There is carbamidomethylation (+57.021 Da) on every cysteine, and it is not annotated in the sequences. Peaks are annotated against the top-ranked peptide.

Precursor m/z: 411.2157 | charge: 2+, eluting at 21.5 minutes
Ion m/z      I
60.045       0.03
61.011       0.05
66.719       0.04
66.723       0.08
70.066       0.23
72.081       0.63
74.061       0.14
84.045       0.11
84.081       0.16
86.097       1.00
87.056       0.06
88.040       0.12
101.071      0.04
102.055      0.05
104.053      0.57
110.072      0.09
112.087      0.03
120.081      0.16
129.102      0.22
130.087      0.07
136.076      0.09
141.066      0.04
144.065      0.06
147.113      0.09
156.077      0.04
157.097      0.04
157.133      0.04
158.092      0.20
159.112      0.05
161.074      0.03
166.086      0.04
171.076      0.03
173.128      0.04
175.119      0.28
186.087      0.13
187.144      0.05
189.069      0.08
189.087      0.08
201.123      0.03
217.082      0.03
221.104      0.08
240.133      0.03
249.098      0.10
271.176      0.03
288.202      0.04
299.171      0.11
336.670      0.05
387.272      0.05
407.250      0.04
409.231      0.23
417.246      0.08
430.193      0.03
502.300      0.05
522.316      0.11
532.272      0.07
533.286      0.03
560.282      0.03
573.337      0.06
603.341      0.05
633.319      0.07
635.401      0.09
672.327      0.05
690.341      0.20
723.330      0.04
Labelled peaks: 175.119 -> y1 | 288.202 -> y2 | 387.272 -> y3 | 502.300 -> y4 | 573.337 -> y5 | 249.098 -> b2 | 158.092 -> y1-NH3 | 271.176 -> y2-NH3 | 84.045 -> a1 | 221.104 -> a2 | 72.081 -> immonium V | 86.097 -> immonium L/I | 88.040 -> immonium D | 101.071 -> immonium Q | 110.072 -> immonium H | 112.087 -> immonium R-NH3
Suggested sequence: [-17.0265]-QHADVIR - probable, 95%
Modifications: cyclisation to pyroglutamate on the N-terminus | Formula: C35H56N12O11 | Monoisotopic mass: 820.4192 Da | Error: -2.8 ppm | Matched intensity: 41% | Backbone bonds with an ion: 5 of 6 | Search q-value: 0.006 | Neutral mass: 820.417 Da | Order not fixed by the main ion series: Q1-H2

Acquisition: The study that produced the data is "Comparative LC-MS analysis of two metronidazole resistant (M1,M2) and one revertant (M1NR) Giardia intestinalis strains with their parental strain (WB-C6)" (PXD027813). Sample source (organism): Giardia lamblia ATCC 50803. Experimental condition: material: trophozoite cells; medium: TYI-S-33; strain: WB-C6; genotype: parental, metronidazole sensitive. Proteins were cut into peptides with trypsin. Instrument: Q Exactive Plus (fragmentation by HCD).